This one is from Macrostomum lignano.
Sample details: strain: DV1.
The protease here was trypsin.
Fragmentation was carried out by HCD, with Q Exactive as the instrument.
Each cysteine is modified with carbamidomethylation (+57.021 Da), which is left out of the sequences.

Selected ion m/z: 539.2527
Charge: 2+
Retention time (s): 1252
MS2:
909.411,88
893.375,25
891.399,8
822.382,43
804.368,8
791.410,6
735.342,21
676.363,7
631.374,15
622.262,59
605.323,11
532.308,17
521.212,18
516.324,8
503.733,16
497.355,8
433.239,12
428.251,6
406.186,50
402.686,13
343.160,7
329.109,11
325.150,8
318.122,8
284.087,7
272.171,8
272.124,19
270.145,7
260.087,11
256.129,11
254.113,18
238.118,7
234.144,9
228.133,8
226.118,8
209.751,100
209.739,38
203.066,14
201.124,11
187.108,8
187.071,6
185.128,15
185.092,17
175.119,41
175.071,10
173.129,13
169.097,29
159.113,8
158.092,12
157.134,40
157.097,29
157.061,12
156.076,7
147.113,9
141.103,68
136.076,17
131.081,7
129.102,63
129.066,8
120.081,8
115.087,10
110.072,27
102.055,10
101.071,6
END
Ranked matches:
1. APSSLTDACR, 0.99
Mods: only the fixed ones
Precursor mass error: -1.1 ppm
Backbone bonds with an ion: 8 of 9
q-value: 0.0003
Measured neutral mass: 1076.491 Da
Order not shown by the fragments: A8-C9
Annotated peaks: 909.411: y8; 141.103: a2; 622.262: y5; 406.186: y3; 822.382: y7; 175.119: y1; 157.097: internal-PS-CO; 169.097: b2; 735.342: y6; 272.124: internal-PSS; 254.113: internal-PSS-H2O; 521.212: y4; 185.092: internal-PS; 503.733: y9++; 402.686: y7-H2O++; 173.129: internal-SL-CO; 157.061: internal-SS-H2O; 158.092: y1-NH3; 201.124: internal-SL; 256.129: b3; 175.071: internal-SS; 325.150: b4-H2O; 891.399: y8-H2O; 318.122: y2-NH3; 804.368: y7-H2O; 228.133: a3; 343.160: b4; 238.118: b3-H2O; 187.071: internal-DA